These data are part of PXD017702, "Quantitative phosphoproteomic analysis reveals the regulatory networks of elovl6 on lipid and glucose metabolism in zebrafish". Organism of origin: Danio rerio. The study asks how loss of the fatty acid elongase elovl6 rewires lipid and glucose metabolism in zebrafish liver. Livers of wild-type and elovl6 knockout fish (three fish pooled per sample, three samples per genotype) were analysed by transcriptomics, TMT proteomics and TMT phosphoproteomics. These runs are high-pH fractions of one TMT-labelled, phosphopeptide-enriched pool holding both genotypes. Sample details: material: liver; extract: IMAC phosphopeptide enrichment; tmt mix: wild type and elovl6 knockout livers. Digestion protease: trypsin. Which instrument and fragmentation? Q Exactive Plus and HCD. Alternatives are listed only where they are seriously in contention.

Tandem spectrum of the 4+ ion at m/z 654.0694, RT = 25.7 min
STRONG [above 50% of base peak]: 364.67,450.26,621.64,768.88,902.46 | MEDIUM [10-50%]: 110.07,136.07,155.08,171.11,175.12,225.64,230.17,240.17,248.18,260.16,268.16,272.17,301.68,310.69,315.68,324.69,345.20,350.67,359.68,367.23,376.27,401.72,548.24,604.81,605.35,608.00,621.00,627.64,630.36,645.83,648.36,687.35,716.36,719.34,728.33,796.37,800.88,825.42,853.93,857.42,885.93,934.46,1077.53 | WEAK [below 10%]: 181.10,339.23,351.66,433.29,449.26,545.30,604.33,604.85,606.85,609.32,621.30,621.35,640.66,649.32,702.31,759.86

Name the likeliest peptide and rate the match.
(+229.16)-HT(+79.97)PTPGIYM(+15.99)GRPTYGGGPSVSR (99%)

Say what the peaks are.
110.07 -> imm. H, 136.07 -> imm. Y, 155.08 -> internal-PG, 171.11 -> internal-GI, 175.12 -> y1, 225.64 -> b2-H3PO4²⁺, 230.17 -> cleaved tag, 268.16 -> internal-PGI, 324.69 -> b4-H3PO4²⁺, 339.23 -> a1, 364.67 -> b4-H2O²⁺, 367.23 -> b1, 401.72 -> b6-H3PO4²⁺, 450.26 -> b2-H3PO4, 545.30 -> y5, 548.24 -> b2, 645.83 -> y13²⁺, 648.36 -> b4-H3PO4, 687.35 -> y14-CH4SO²⁺, 716.36 -> y8, 719.34 -> y14²⁺, 728.33 -> b4-H2O, 759.86 -> b11-H2O²⁺, 768.88 -> y15-CH4SO²⁺, 800.88 -> y15²⁺, 825.42 -> y16-CH4SO²⁺, 853.93 -> y17-CH4SO²⁺, 857.42 -> y16²⁺, 885.93 -> y17²⁺, 902.46 -> y18-CH4SO²⁺, 934.46 -> y18²⁺, 1077.53 -> y11

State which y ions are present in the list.
y1, y5, y8, y11, y13, y14, y15, y16, y17 and y18.

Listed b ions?
b1 and b2.